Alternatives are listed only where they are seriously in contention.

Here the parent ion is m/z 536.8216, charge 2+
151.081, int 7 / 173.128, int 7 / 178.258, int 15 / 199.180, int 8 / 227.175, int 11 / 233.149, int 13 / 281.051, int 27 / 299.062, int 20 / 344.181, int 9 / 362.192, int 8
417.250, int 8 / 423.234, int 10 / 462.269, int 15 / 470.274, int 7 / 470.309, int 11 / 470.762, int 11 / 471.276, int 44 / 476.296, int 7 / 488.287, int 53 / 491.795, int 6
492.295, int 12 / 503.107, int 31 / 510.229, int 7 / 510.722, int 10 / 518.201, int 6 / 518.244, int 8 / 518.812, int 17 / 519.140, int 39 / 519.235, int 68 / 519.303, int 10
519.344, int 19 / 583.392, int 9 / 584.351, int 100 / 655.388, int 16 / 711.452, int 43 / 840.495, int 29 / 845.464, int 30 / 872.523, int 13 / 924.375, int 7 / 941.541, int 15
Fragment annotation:
mz,ion
173.128,a_2
233.149,y_2
344.181,y_3-18
362.192,y_3
462.269,b_8-18(2+)
470.309,b_4
471.276,b_8(2+)
583.392,b_5
711.452,b_6
840.495,b_7
872.523,y_7
941.541,b_8
Likeliest peptide: SLLRLQETL
Certainty: secure, 99%
Lower-ranked matches: n/a
Modified residues: none | Chemical formula: C47H85N13O15 | Calculated monoisotopic mass: 1071.6288 Da | Precursor mass error: -0.2 ppm | Protein match: DNA-dependent protein kinase catalytic subunit (PRKDC, P78527) | Species: Homo sapiens | Measured neutral mass: 1071.629 Da | Residues the ladder does not order: S1-L2, L3-R4

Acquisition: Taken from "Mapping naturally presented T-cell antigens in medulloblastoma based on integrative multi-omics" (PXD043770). Sample source (organism): Homo sapiens. Recorded for this sample: material: brain tumor tissue; clinical group: medulloblastoma; extract: HLA class I immunoprecipitation (W6/32). There was no protease digestion in this experiment. Fragment spectra were generated by CID and measured on Orbitrap Fusion Lumos.